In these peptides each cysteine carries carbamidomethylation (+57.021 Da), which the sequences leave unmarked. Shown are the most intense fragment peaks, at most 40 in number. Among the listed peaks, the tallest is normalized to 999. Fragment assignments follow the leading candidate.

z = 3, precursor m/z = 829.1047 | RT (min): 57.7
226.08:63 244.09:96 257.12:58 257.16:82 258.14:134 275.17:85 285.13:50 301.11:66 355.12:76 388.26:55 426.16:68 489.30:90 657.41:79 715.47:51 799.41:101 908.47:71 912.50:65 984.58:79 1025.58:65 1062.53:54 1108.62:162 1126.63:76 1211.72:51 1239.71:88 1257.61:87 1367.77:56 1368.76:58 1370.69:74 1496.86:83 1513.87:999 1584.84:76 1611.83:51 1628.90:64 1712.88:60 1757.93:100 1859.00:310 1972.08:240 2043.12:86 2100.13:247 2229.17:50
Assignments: y2 275.17, y3 388.26, y4 489.30, y6 715.47, y9 984.58, y13 1513.87, y14 1628.90, y15 1757.93, y16 1859.00, y17 1972.08, y18 2043.12, y19 2100.13, y20 2229.17, b3 257.12, y2-H2O 257.16, y2-NH3 258.14, y13-NH3 1496.86, b5-NH3 426.16, int(NE-H2O) 226.08, int(NE) 244.09, int(NEG) 301.11
Candidates, best first:
1. AANEGALTEDPYLRPGDIITIQK - 99%
PTMs: none
Calculated mass: 2484.2860 Da
Explained intensity: 69%
Observed mass: 2484.292 Da
Stretches of unproven order: A1-N3, P11-R14, P15-D17, Q22-K23

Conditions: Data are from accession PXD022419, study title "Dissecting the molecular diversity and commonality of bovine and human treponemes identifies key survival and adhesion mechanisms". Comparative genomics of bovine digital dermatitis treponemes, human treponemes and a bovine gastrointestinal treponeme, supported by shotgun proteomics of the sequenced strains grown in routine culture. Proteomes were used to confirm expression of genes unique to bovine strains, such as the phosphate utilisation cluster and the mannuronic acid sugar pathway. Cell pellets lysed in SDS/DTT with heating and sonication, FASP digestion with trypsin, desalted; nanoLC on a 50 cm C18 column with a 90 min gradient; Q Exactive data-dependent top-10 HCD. Sample conditions: organism: Treponema phagedenis; material: cell pellet. Proteolysis was carried out with trypsin. The instrument in this experiment was Q Exactive.